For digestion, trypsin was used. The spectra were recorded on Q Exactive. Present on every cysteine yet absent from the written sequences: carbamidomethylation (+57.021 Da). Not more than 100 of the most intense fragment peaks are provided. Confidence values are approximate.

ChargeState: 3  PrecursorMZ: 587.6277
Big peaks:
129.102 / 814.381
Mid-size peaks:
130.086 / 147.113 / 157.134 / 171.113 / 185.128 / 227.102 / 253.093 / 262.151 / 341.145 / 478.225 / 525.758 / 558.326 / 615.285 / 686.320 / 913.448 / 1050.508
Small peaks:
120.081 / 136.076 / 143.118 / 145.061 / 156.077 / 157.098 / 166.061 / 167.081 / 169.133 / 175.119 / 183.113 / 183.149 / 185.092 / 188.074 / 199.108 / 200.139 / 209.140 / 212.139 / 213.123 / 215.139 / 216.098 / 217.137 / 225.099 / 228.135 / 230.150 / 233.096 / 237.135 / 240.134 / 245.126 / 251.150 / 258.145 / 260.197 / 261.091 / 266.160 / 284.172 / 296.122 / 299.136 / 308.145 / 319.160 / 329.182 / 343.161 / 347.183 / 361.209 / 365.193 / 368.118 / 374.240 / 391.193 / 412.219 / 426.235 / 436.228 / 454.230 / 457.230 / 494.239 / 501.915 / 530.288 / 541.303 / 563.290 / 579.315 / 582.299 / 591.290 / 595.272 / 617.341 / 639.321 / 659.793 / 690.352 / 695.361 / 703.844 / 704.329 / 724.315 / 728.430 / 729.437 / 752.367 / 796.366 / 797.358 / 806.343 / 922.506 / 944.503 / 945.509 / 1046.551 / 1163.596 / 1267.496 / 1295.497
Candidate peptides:
1. LGSPENIHVQAHSESR (prob. 0.99)
Modified residues: none | Mass error: +0.6 ppm | Cleavages seen: 14 of 15 | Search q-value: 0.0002 | Precursor neutral mass: 1759.861 Da | Stretches of unproven order: L1-G2
Identified fragments:
175.119 y1
262.151 y2
391.193 y3
478.225 y4
615.285 y5
308.145 y5++
686.320 y6
814.381 y7
913.448 y8
457.230 y8++
1050.508 y9
525.758 y9++
1163.596 y10
582.299 y10++
639.321 y11++
703.844 y12++
752.367 y13++
501.915 y13+++
171.113 b2
258.145 b3
245.126 y2-NH3
796.366 y7-H2O
797.358 y7-NH3
240.134 b3-H2O
143.118 a2
230.150 a3
341.145 internal PEN
365.193 internal NIH
436.228 internal HVQA
454.230 internal PENI
494.239 internal ENIH
591.290 internal PENIH
690.352 internal PENIHV